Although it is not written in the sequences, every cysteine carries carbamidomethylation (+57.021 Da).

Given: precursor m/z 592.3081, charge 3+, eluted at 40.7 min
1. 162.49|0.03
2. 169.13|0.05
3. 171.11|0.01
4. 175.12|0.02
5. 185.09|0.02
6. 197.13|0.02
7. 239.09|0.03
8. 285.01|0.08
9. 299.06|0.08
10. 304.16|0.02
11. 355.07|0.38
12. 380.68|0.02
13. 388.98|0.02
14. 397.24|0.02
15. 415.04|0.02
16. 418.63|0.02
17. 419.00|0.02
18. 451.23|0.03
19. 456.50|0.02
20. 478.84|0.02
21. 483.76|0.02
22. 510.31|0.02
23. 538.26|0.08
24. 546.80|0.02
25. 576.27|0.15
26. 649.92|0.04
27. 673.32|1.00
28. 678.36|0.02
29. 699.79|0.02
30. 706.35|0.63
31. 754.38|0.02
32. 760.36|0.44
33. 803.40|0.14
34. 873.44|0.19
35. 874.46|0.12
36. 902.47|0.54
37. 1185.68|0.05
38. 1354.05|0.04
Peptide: PPQQSPAPVLSPGSQER 99%
Formula: C76H123N23O26
Calculated mass: 1773.9010 Da
Precursor mass error: +0.8 ppm
Matched intensity: 76%
Cleavages seen: 10 of 16
Observed mass: 1773.902 Da
Termini: one end was not made by the enzyme
Labelled peaks:
1. 162.49|0.03 <?>
2. 169.13|0.05 <internal-PV-CO>
3. 171.11|0.01 <?>
4. 175.12|0.02 <y1+>
5. 185.09|0.02 <internal-SP>
6. 197.13|0.02 <internal-PV>
7. 239.09|0.03 <?>
8. 285.01|0.08 <?>
9. 299.06|0.08 <?>
10. 304.16|0.02 <y2+>
11. 355.07|0.38 <?>
12. 380.68|0.02 <y7++>
13. 388.98|0.02 <?>
14. 397.24|0.02 <internal-PVLS>
15. 415.04|0.02 <?>
16. 418.63|0.02 <?>
17. 419.00|0.02 <?>
18. 451.23|0.03 <b4+>
19. 456.50|0.02 <?>
20. 478.84|0.02 <?>
21. 483.76|0.02 <?>
22. 510.31|0.02 <?>
23. 538.26|0.08 <b5+>
24. 546.80|0.02 <?>
25. 576.27|0.15 <y5+>
26. 649.92|0.04 <?>
27. 673.32|1.00 <y6+>
28. 678.36|0.02 <a7+>
29. 699.79|0.02 <?>
30. 706.35|0.63 <b7+>
31. 754.38|0.02 <?>
32. 760.36|0.44 <y7+>
33. 803.40|0.14 <b8+>
34. 873.44|0.19 <y8+>
35. 874.46|0.12 <?>
36. 902.47|0.54 <b9+>
37. 1185.68|0.05 <?>
38. 1354.05|0.04 <?>

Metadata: Sample origin: Carassius carassius. The study asks how protein phosphorylation in the brain and liver of the anoxia-tolerant crucian carp changes during anoxia and reoxygenation. Fish were kept 5 days in normoxia, 5 days in anoxia, or 5 days in anoxia followed by 1 day of reoxygenation, and phosphopeptides were quantified label-free. This deposit holds only brain runs. Sample details: material: brain; extract: phosphopeptides (TiO2 enrichment). Proteolysis: trypsin. Mass spectrometer: Q Exactive.